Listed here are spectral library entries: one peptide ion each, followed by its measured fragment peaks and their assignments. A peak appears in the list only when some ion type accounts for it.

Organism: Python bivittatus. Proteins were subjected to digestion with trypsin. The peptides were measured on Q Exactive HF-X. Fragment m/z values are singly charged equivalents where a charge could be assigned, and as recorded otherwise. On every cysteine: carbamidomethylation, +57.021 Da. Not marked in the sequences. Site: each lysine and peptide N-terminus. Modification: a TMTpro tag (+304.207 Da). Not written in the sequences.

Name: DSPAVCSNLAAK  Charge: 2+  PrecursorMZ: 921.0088
305.214:49% [intact tag] / 362.116:6% [internal CSN] / 420.241:87% [b1] / 451.320:100% [y1] / 505.330:5% [y2-NH3] / 507.274:60% [b2]
522.358:54% [y2] / 593.394:55% [y3] / 675.363:49% [b4] / 706.478:21% [y4] / 746.436:5% [a5] / 774.432:55% [b5]
907.551:23% [y6] / 1067.583:41% [y7] / 1135.537:23% [b8] / 1166.651:13% [y8] / 1248.621:39% [b9] / 1319.658:35% [b10]
Confidence: 99%

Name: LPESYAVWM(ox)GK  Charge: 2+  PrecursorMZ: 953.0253
136.076:1% [immonium Y] / 159.092:1% [immonium W] / 227.103:3% [internal PE] / 296.124:1% [internal PES-H2O] / 305.214:25% [intact tag] / 314.135:3% [internal PES]
322.140:1% [internal SYA] / 390.304:35% [a1] / 418.299:100% [b1] / 451.320:13% [y1] / 477.197:1% [internal PESY] / 508.342:22% [y2]
548.236:7% [internal PESYA] / 591.379:20% [y3-CH4SO] / 616.399:1% [a3] / 644.394:8% [b3] / 647.304:6% [internal PESYAV] / 655.377:9% [y3]
703.432:1% [a4] / 713.413:1% [b4-H2O] / 731.426:6% [b4] / 777.458:30% [y4-CH4SO] / 841.457:17% [y4] / 866.495:5% [a5]
876.474:2% [b5-H2O] / 876.529:10% [y5-CH4SO] / 894.490:9% [b5] / 937.530:2% [a6] / 940.526:6% [y5] / 947.565:9% [y6-CH4SO]
965.527:21% [b6] / 1011.561:5% [y6] / 1036.600:3% [a7] / 1064.595:24% [b7] / 1110.628:4% [y7-CH4SO] / 1174.628:2% [y7]
1197.660:6% [y8-CH4SO] / 1222.679:4% [a8] / 1250.674:6% [b8] / 1261.660:2% [y8] / 1333.714:4% [b9-CH4SO] / 1397.709:1% [b9]
1423.755:32% [y10-CH4SO] / 1469.740:1% [y10-H2O] / 1487.754:17% [y10]
Confidence: 99%

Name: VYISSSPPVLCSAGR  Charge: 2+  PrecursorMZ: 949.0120
158.092:5% [y1-NH3] / 175.119:14% [y1] / 294.181:6% [internal PPV] / 305.214:39% [intact tag] / 376.288:42% [a1] / 390.209:7% [y4]
404.283:100% [b1] / 407.265:6% [internal PPVL] / 539.351:8% [a2] / 550.241:7% [y5] / 567.346:60% [b2] / 652.435:8% [a3]
663.325:7% [y6] / 680.433:32% [b3] / 767.462:13% [b4] / 854.495:11% [b5] / 859.444:3% [y8] / 913.529:4% [a6]
923.518:11% [b6-H2O] / 939.473:13% [y9-NH3] / 941.530:11% [b6] / 956.498:25% [y9] / 1043.531:21% [y10] / 1130.562:27% [y11]
1234.697:4% [b9]
Confidence: 99%

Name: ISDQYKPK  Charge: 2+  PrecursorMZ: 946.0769
305.215:33% [intact tag] / 390.304:13% [a1] / 418.299:34% [b1] / 451.320:23% [y1] / 505.331:7% [b2] / 530.363:4% [y2-H2O]
548.373:100% [y2] / 620.358:33% [b3] / 748.416:11% [b4] / 911.479:8% [b5] / 937.573:9% [p-NH3^2] / 980.675:9% [y3]
981.679:11% [y3 iso1] / 1143.737:8% [y4] / 1254.773:11% [y5-NH3] / 1271.797:8% [y5] / 1315.792:16% [a6] / 1343.781:82% [b6]
1473.857:23% [y7]
Confidence: 99%

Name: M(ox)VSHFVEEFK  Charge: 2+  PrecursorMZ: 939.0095
110.072:22% [immonium H] / 120.081:9% [immonium F] / 305.214:51% [intact tag] / 433.308:21% [y1-H2O] / 451.320:100% [y1] / 452.249:24% [b1]
487.319:25% [b2-CH4SO] / 523.323:6% [a2] / 551.318:7% [b2] / 574.352:28% [b3-CH4SO] / 598.388:42% [y2] / 638.351:6% [b3]
711.411:43% [b4-CH4SO] / 727.430:22% [y3] / 775.406:10% [b4] / 838.460:5% [y4-H2O] / 856.473:87% [y4] / 922.473:10% [b5]
923.478:11% [b5 iso1] / 930.501:7% [p-NH3^2] / 955.541:87% [y5] / 1021.549:5% [b6] / 1086.586:27% [b7-CH4SO] / 1239.665:27% [y7]
1309.684:5% [y8-NH3] / 1362.695:22% [b9-CH4SO]
Confidence: 99%